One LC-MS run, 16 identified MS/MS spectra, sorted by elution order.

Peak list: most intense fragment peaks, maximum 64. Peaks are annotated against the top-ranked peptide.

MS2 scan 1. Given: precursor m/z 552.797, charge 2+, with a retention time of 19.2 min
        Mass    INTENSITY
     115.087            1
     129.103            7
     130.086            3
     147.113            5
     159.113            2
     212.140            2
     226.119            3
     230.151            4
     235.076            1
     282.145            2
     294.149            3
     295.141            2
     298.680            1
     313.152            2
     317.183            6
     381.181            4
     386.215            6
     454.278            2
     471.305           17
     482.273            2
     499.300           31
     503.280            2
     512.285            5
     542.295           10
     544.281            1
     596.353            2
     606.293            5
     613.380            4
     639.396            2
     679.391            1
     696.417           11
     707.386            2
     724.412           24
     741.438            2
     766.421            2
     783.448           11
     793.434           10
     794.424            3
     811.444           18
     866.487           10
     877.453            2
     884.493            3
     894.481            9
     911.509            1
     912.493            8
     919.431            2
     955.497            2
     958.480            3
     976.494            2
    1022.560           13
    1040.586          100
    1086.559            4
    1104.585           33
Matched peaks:
1104.585  prec
499.300  b4
724.412  b6
811.444  b7
471.305  a4
783.448  a7
696.417  a6
793.434  b7-H2O
542.295  y5-CH4SO
894.481  b8-CH4SO
129.103  y1-H2O
386.215  b3
317.183  y3-CH4SO
606.293  y5
147.113  y1
230.151  y2-CH4SO
381.181  y3
130.086  y1-NH3
958.480  b8
794.424  b7-NH3
294.149  y2
482.273  b4-NH3
596.353  b5
295.141  y5-NH3++
313.152  PQS internal
707.386  b6-NH3
298.680  b5++
544.281  prec-NH3++
Candidates, best first:
* RTQLPQSM[+15.9949]K (99%)
Modifications: oxidation on M8 | From protein: Short transient receptor potential channel 4-associated protein (TRPC4AP, Q8TEL6) | Order taken from the database: R1-Q3

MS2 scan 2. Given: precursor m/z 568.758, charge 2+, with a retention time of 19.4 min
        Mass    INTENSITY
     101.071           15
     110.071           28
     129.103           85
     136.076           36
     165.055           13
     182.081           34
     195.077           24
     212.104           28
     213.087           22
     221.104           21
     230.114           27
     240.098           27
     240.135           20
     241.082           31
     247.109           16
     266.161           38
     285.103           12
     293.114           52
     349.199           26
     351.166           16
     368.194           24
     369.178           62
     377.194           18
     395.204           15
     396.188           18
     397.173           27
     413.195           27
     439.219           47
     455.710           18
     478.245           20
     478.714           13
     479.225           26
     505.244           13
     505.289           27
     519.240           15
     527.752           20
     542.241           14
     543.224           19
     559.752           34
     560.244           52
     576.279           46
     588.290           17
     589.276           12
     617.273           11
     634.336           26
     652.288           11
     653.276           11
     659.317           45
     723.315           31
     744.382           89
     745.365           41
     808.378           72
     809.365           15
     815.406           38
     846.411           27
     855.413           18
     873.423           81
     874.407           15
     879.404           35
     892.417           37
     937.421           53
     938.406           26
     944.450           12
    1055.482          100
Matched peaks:
808.378  b7-H2O
937.421  b8-H2O
293.114  y2-H2O
560.244  prec-NH3++
439.219  y3
576.279  y4
659.317  y5-CH4SO
815.406  y7-CH4SO
136.076  Y immonium
879.404  y7
182.081  y1
559.752  prec-H2O++
241.082  b2-NH3
723.315  y5
110.071  H immonium
230.114  a2
413.195  M[+15.9949]HK internal
397.173  b4-NH3
240.098  b2-H2O
938.406  b8-NH3
543.224  b5-H2O
377.194  HKE-H2O internal
396.188  b4-H2O
101.071  a1
395.204  HKE internal
809.365  b7-NH3
542.241  M[+15.9949]HKE internal
944.450  y8-CH4SO
Candidates, best first:
* QEGVM[+15.9949]HKEY (99%)
Modifications: oxidation on M5 | From protein: Ubiquitin carboxyl-terminal hydrolase 16 (USP16, Q9Y5T5) | Order taken from the database: Q1-E2, G3-V4, K7-E8

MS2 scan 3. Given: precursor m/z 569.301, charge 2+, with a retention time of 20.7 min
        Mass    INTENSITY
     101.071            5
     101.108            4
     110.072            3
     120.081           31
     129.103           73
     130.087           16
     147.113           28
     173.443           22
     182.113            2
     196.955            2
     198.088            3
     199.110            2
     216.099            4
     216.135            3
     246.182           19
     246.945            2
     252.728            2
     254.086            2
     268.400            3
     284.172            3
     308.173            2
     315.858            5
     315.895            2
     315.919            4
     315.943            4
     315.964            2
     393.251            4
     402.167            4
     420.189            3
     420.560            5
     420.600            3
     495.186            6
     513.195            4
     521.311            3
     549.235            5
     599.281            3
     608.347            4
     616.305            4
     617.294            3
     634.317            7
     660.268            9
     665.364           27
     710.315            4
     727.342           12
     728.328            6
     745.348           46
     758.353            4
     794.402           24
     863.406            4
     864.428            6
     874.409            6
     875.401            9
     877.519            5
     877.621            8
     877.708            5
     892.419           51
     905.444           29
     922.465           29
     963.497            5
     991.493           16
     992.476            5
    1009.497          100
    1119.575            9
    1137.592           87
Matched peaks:
1009.497  y9
1137.592  prec
129.103  y1-H2O
892.419  b8
745.348  b7
120.081  F immonium
905.444  y8-NH3
922.465  y8
147.113  y1
665.364  y6
794.402  y7
246.182  y2
130.087  y1-NH3
991.493  b9
727.342  b7-H2O
875.401  b8-NH3
874.409  b8-H2O
864.428  a8
728.328  b7-NH3
992.476  y9-NH3
101.071  Q immonium
963.497  a9
393.251  y3
101.108  a1
608.347  y5
216.099  SQ internal
599.281  b6-H2O
521.311  y4
617.294  b6
216.135  b2
420.189  GSQF internal
198.088  SQ-H2O internal
199.110  b2-NH3
Candidates, best first:
* KSQEGSQFVK (99%)
Modifications: none | From protein: Eukaryotic peptide chain release factor subunit 1 (ETF1, P62495) | Order taken from the database: none

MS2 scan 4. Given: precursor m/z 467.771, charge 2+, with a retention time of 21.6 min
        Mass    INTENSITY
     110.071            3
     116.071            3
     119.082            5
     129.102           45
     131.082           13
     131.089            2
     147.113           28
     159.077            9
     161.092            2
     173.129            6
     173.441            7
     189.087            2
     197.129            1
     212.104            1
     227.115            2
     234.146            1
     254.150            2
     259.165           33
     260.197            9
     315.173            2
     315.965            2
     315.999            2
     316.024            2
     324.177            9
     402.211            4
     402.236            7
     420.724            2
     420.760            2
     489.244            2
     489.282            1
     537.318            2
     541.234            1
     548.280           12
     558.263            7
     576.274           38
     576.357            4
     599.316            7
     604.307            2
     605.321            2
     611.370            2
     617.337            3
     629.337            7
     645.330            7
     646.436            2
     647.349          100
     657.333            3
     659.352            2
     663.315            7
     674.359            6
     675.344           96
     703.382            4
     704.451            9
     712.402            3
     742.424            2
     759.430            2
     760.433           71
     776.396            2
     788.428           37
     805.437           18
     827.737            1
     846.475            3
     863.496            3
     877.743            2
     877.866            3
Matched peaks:
647.349  a7
675.344  b7
760.433  a8
129.102  y1-H2O
576.274  b6
788.428  b8
147.113  y1
131.082  a2
548.280  a6
260.197  y2
159.077  b2
558.263  b6-H2O
402.211  b4
846.475  y8-NH3
863.496  y8
657.333  b7-H2O
759.430  y7-NH3
489.244  b5
Candidates, best first:
* ASSRSSVLK (99%)
Modifications: none | From protein: Endoribonuclease Dicer (DICER1, Q9UPY3) | Order taken from the database: S3-R4

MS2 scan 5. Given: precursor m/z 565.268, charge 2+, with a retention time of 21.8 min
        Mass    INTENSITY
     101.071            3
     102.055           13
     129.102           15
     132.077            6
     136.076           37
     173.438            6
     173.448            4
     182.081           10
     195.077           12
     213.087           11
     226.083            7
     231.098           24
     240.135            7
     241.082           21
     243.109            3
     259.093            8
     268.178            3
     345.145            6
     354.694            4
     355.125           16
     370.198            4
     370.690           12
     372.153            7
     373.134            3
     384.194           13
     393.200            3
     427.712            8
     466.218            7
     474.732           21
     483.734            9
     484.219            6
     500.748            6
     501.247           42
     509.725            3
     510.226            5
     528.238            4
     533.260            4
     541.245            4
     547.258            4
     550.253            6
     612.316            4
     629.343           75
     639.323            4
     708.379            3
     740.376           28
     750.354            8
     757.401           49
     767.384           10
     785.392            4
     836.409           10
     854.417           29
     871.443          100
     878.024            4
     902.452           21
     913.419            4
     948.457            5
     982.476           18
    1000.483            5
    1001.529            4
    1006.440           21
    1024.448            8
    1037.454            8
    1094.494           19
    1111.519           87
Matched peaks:
871.443  y6
629.343  y4
757.401  y5
501.247  y3
136.076  Y immonium
854.417  y6-NH3
740.376  y5-NH3
231.098  a2
474.732  b7++
241.082  b2-H2O
982.476  y7-H2O
355.125  b3-H2O
102.055  a1
384.194  b6-H2O++
370.690  y5-NH3++
767.384  b6-H2O
182.081  y1
427.712  y6-NH3++
259.093  b2
466.218  b7-NH3++
372.153  ENQ internal
484.219  y3-NH3
500.748  y7++
345.145  y2
1000.483  y7
948.457  b7
612.316  y4-NH3
785.392  b6
243.109  NQ internal
101.071  Q immonium
393.200  b6++
373.134  b3
Candidates, best first:
* EENQKRYY (99%)
Modifications: none | From protein: ATPase family AAA domain-containing protein 2 (ATAD2, Q6PL18) | Order taken from the database: none

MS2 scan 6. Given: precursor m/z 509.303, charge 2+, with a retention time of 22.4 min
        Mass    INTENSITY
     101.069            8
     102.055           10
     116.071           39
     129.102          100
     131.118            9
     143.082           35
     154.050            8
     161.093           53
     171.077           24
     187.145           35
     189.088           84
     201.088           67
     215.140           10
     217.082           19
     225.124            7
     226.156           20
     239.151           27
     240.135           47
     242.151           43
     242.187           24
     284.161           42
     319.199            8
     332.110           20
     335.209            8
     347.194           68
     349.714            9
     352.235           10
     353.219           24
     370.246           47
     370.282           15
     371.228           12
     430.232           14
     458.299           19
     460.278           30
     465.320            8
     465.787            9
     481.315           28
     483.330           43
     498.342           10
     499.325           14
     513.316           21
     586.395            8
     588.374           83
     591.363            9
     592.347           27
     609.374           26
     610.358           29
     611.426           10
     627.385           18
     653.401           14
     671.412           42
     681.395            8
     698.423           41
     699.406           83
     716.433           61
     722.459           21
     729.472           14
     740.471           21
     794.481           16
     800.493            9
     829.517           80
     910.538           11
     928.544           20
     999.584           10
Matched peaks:
189.088  b2
588.374  y5
699.406  y6-NH3
829.517  y7
347.194  y3
201.088  y2-H2O
716.433  y6
161.093  a2
370.246  IQK internal
242.151  IQ internal
483.330  IQKI internal
284.161  b3-H2O
671.412  b6
698.423  y6-H2O
187.145  TI-CO internal
460.278  y4
171.077  b2-H2O
242.187  KI internal
353.219  IKE-H2O internal
928.544  b8
370.282  KIK internal
499.325  KIKE internal
653.401  b6-H2O
430.232  b4
371.228  IKE internal
910.538  b8-H2O
215.140  TI internal
102.055  E immonium
498.342  QKIK internal
349.714  y6-H2O++
465.787  y8++
Candidates, best first:
* STIQKIKEA (99%)
Modifications: none | From protein: Transcription elongation factor SPT6 (SUPT6H, Q7KZ85) | Order taken from the database: K7-E8

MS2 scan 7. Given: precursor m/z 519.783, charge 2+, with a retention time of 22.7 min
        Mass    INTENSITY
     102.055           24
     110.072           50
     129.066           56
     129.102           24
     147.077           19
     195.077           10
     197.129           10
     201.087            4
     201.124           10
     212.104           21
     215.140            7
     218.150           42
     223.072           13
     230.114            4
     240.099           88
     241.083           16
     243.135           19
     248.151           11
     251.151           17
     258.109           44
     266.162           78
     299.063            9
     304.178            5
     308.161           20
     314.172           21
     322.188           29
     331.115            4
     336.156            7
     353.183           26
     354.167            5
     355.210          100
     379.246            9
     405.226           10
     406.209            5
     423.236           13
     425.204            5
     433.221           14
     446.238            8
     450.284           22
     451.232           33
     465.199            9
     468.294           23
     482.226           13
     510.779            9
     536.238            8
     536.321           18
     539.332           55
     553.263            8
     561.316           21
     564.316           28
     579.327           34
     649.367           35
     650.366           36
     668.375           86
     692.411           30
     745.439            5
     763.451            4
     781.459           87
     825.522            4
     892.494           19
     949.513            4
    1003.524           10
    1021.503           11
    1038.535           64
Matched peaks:
355.210  y3
240.099  b2-H2O
781.459  y7
668.375  y6
266.162  HK internal
539.332  y5
110.072  H immonium
258.109  b2
218.150  y2
650.366  y6-H2O
451.232  EAIH internal
322.188  AIH internal
353.183  b3-H2O
102.055  a1
468.294  y4
450.284  y4-H2O
314.172  IEA internal
892.494  y8-NH3
243.135  IE internal
251.151  IH internal
241.083  b2-NH3
482.226  b4-H2O
201.124  y2-NH3
379.246  IHK internal
510.779  prec-H2O++
553.263  b5-H2O
215.140  IE-CO internal
354.167  b3-NH3
763.451  y7-H2O
230.114  a2
201.087  EA internal
949.513  b8
Candidates, best first:
* EQIEAIHKA (99%)
Modifications: none | From protein: Splicing factor 3A subunit 1 (SF3A1, Q15459) | Order taken from the database: E1-Q2

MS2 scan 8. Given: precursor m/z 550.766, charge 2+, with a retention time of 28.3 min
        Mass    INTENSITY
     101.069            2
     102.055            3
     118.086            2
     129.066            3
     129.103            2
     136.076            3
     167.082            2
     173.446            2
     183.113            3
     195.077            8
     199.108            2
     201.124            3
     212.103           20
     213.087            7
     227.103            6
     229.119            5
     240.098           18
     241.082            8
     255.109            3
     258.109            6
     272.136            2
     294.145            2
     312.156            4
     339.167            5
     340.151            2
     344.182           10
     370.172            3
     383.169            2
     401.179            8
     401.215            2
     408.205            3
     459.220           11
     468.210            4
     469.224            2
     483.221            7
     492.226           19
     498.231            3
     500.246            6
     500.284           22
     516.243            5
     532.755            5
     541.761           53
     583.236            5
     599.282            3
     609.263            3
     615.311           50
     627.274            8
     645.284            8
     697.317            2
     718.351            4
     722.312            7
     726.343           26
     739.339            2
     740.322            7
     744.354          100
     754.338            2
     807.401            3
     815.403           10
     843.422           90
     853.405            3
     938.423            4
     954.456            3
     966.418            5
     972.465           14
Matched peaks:
744.354  y6
843.422  y7
541.761  prec-H2O++
615.311  y5
726.343  y6-H2O
500.284  y4
492.226  b8++
240.098  b2-H2O
972.465  y8
344.182  y3
241.082  b2-NH3
401.179  EDR internal
740.322  b6-NH3
483.221  b8-H2O++
227.103  PE internal
500.246  VEDR internal
258.109  b2
966.418  b8-NH3
583.236  b5-H2O
229.119  y2-H2O
339.167  b3-H2O
468.210  b4-H2O
954.456  y8-H2O
370.172  b6-H2O++
102.055  E immonium
498.231  EDRP internal
383.169  EDR-H2O internal
272.136  DR internal
340.151  b3-NH3
199.108  PE-CO internal
739.339  b6-H2O
101.069  a1
118.086  y1
Candidates, best first:
* QEVEDRPEV (99%)
Modifications: none | From protein: Box C/D snoRNA protein 1 (ZNHIT6, Q9NWK9) | Order taken from the database: P7-E8

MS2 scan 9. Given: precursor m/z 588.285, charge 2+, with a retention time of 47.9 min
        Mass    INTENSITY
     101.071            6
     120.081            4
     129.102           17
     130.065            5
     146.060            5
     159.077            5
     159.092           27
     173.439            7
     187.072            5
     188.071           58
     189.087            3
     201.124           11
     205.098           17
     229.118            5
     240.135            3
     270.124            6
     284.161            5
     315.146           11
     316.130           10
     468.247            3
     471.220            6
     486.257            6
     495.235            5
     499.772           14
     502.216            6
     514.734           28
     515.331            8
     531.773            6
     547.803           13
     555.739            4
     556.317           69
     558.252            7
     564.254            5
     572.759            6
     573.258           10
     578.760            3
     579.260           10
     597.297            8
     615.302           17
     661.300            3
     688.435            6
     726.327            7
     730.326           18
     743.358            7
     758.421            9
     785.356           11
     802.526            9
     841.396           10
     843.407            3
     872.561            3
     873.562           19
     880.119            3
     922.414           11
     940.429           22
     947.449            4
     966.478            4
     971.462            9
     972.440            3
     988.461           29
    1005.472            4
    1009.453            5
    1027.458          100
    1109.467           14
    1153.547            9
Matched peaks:
159.092  W immonium
730.326  b6
205.098  y1
615.302  b5
201.124  a2
315.146  y2-H2O
316.130  y2-NH3
971.462  b8
486.257  b4
101.071  Q immonium
229.118  b2
947.449  y7
843.407  b7
468.247  b4-H2O
Candidates, best first:
* VEKEEDLQW (99%)
Modifications: none | From protein: Nicastrin (NCSTN, Q92542) | Order taken from the database: V1-E2, K3-E4

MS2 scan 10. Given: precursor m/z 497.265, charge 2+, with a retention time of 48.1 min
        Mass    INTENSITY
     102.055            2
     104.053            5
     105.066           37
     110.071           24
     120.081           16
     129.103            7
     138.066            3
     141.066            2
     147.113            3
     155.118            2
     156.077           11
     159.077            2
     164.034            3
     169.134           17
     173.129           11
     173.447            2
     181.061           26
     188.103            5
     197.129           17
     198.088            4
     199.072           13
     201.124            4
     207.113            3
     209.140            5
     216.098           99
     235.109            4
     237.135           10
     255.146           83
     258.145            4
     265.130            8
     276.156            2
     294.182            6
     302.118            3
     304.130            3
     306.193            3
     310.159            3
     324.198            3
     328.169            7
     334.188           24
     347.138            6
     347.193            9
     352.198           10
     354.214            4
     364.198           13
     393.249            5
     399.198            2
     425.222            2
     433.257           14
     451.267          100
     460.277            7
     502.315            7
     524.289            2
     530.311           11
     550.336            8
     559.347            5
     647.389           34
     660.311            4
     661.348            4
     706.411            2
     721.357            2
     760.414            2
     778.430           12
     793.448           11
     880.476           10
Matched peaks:
451.267  y4
216.098  b2
255.146  y2
647.389  y6
110.071  H immonium
334.188  PVH internal
169.134  PV-CO internal
197.129  PV internal
433.257  y4-H2O
199.072  b2-NH3
778.430  y7
530.311  PVPVH internal
237.135  y2-H2O
550.336  y5
328.169  MPV internal
294.182  PVP internal
347.138  b3
104.053  M immonium
393.249  PVPV internal
188.103  a2
354.214  y3
198.088  b2-H2O
324.198  y6++
425.222  MPVP internal
Candidates, best first:
* SQMPVPVHV (99%)
Modifications: none | From protein: Trafficking protein particle complex subunit 10 (TRAPPC10, P48553) | Order taken from the database: S1-Q2, H8-V9

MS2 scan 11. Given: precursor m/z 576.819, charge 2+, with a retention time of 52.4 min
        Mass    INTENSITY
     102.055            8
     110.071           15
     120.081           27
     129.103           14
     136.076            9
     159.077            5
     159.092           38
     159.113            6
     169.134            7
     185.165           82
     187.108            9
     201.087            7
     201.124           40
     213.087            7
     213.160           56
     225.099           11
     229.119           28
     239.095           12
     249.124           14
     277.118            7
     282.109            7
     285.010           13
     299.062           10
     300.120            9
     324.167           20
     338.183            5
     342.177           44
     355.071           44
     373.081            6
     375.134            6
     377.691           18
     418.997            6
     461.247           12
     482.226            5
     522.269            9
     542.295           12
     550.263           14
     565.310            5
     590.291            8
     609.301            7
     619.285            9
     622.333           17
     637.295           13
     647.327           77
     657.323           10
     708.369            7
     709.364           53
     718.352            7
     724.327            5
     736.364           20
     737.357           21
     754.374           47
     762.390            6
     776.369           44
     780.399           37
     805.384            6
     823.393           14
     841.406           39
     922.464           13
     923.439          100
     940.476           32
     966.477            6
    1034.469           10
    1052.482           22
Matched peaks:
185.165  a2
213.160  b2
754.374  y7
342.177  y3
841.406  y8
940.476  y9
736.364  y7-H2O
324.167  y3-H2O
377.691  y7++
110.071  H immonium
823.393  y8-H2O
550.263  PDSIH internal
637.295  PDSIHS internal
922.464  y9-H2O
542.295  y5
657.323  y6
300.120  SPD internal
187.108  y2-H2O
282.109  SPD-H2O internal
338.183  SIH internal
Candidates, best first:
* LVVSPDSIHSV (99%)
Modifications: none | From protein: Transmembrane protein 43 (TMEM43, Q9BTV4) | Order taken from the database: L1-V2, S7-I8, H9-V11
Probably mixed in: VEFEGQTRW, 2+, precursor 576.28. Ions: b2 229.119, y5 647.327, y6 776.369, y7 923.439, y8 1052.482

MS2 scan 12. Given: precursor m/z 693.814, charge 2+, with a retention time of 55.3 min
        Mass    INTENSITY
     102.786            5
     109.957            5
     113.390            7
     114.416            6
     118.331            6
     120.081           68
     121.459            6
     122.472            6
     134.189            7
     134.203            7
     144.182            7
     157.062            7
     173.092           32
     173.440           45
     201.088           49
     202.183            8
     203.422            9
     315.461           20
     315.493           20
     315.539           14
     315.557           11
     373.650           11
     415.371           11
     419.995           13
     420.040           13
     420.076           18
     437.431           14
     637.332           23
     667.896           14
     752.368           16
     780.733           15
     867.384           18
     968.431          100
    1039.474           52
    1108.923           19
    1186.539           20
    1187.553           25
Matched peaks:
968.431  y8
120.081  F immonium
1039.474  y9
201.088  b2
173.092  a2
637.332  y5
1186.539  y10
867.384  y7
752.368  y6
Candidates, best first:
* AEFATDDEVSRF (99%)
Modifications: none | From protein: Trinucleotide repeat-containing gene 6B protein (TNRC6B, Q9UPQ9) | Order taken from the database: A1-E2, E8-F12

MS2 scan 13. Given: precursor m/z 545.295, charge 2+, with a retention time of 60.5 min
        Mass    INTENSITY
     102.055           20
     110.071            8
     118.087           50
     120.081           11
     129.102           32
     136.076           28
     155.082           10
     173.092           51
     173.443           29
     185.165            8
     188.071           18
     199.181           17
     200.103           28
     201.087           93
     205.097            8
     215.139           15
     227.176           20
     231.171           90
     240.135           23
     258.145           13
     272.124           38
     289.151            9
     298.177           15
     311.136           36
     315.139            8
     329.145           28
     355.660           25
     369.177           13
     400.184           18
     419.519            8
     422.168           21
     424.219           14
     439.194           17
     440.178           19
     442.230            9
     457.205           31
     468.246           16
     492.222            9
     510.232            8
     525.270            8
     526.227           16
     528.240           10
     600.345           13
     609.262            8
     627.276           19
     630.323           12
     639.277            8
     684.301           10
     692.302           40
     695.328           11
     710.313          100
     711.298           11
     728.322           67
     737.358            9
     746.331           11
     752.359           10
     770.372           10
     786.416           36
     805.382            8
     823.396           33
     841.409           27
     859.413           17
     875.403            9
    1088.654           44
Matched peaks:
201.087  b2
231.171  y2
728.322  b8-H2O
173.092  a2
118.087  y1
272.124  b3
311.136  EAQ-H2O internal
457.205  b5
329.145  EAQ internal
841.409  b9-H2O
102.055  E immonium
440.178  b5-NH3
627.276  b7-H2O
400.184  b4
859.413  b9
439.194  b5-H2O
526.227  b6-H2O
746.331  b8
Candidates, best first:
* AEAQGSTTLLV (99%)
Modifications: none | From protein: Nuclear pore membrane glycoprotein 210 (NUP210, Q8TEM1) | Order taken from the database: A1-E2, S6-T8

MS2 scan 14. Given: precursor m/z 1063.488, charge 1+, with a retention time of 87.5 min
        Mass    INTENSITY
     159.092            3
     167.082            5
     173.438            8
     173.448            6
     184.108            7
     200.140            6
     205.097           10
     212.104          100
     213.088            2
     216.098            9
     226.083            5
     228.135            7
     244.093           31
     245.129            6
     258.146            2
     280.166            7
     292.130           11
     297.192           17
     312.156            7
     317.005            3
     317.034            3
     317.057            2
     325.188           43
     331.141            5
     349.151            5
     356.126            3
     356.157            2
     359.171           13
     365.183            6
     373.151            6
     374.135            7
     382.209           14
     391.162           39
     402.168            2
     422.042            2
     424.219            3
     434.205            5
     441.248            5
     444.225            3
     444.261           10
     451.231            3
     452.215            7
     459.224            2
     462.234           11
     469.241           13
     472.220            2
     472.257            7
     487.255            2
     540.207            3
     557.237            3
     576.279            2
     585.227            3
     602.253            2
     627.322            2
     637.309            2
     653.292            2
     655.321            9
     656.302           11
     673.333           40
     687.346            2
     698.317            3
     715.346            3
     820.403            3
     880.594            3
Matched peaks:
325.188  PNI internal
673.333  y6
391.162  b3
244.093  b2
382.209  PNIG internal
359.171  FPN internal
469.241  PNIGS internal
462.234  y4
656.302  y6-NH3
292.130  y2
205.097  y1
216.098  a2
655.321  y6-H2O
472.257  FPNI internal
349.151  y3
331.141  y3-H2O
159.092  W immonium
585.227  b5-NH3
820.403  y7
698.317  b6-NH3
715.346  b6
444.225  y4-H2O
602.253  b5
258.146  IGS internal
687.346  a6
576.279  y5
Candidates, best first:
* NEFPNIGSW (99%)
Modifications: none | From protein: E3 ubiquitin-protein ligase UBR4 (UBR4, Q5T4S7) | Order taken from the database: N1-E2

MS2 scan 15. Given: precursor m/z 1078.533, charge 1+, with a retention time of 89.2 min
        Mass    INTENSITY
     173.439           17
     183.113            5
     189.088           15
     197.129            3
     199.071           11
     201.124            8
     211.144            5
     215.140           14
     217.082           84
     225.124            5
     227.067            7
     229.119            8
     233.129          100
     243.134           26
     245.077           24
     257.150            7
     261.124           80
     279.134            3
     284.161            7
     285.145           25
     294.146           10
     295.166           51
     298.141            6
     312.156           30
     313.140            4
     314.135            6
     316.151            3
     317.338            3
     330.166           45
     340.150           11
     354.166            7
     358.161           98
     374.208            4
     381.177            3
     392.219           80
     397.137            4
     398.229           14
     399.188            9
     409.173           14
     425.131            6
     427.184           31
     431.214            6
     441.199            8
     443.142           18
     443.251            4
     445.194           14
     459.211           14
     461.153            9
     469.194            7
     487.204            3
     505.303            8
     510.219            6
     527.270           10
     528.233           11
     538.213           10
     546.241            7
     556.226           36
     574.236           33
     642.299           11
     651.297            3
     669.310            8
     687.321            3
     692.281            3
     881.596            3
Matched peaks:
358.161  IED internal
217.082  b2
392.219  y3
295.166  y2
330.166  b3
556.226  b5-H2O
574.236  b5
189.088  a2
459.211  b4
340.150  IED-H2O internal
669.310  b6-H2O
441.199  b4-H2O
505.303  y4
546.241  a5
431.214  a4
374.208  y3-H2O
687.321  b6
487.204  EIED internal
Candidates, best first:
* SEIEDLPYL (99%)
Modifications: none | From protein: Male-specific lethal 1 homolog (MSL1, Q68DK7) | Order taken from the database: S1-E2, Y8-L9

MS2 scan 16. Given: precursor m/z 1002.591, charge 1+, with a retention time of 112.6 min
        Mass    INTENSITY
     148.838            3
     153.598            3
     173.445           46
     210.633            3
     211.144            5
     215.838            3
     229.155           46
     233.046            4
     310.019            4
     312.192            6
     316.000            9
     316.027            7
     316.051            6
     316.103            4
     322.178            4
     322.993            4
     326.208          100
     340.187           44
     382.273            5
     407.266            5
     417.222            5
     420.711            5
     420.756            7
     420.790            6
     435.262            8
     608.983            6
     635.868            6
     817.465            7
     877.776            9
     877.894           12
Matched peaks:
326.208  y3
229.155  y2
340.187  PLE internal
435.262  b4
211.144  y2-H2O
407.266  a4
322.178  b3
Candidates, best first:
* [-17.0265]-QIPLELPPL (95%)
Modifications: cyclisation to pyroglutamate on the N-terminus | From protein: Fibronectin type III domain-containing protein 3B (FNDC3B, Q53EP0) | Order taken from the database: Q1-P3, E5-L6, P8-L9

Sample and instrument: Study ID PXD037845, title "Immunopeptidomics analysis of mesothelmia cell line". Source species: Homo sapiens. Keep in mind that nobody digested this sample with a protease before measuring it. The mass spectrometer used for acquisition was Orbitrap Fusion.